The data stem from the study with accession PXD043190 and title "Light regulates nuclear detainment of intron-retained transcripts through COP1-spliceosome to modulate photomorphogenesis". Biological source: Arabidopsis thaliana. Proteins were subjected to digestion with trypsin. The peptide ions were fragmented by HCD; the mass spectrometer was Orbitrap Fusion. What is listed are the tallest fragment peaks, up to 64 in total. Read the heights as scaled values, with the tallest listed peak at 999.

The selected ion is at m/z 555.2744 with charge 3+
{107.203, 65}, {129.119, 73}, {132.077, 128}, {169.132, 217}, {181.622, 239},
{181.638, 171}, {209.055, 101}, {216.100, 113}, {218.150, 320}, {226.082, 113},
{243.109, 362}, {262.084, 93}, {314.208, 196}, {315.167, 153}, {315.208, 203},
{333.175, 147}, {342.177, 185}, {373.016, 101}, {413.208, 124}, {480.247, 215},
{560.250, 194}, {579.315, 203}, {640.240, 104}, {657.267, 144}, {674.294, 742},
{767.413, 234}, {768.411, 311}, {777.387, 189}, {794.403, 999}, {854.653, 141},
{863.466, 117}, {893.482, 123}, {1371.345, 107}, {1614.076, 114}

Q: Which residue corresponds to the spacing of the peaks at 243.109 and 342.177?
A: The gap is 99.068, which matches valine (V), residue mass 99.068.

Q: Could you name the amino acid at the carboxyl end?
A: Lysine (K).

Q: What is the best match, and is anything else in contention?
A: NQVAM[+15.9949]NPVNTVFDAK
Chance of being right: 99%

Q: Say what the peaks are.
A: 216.100 [internal NT], 218.150 [y2], 226.082 [b2-17], 243.109 [b2], 262.084 [internal M[+15.9949]N], 315.167 [y3-18], 333.175 [y3], 342.177 [b3], 480.247 [y4], 560.250 [b5], 579.315 [y5], 657.267 [b6-17], 674.294 [b6], 777.387 [y7-17], 794.403 [y7], 893.482 [y8]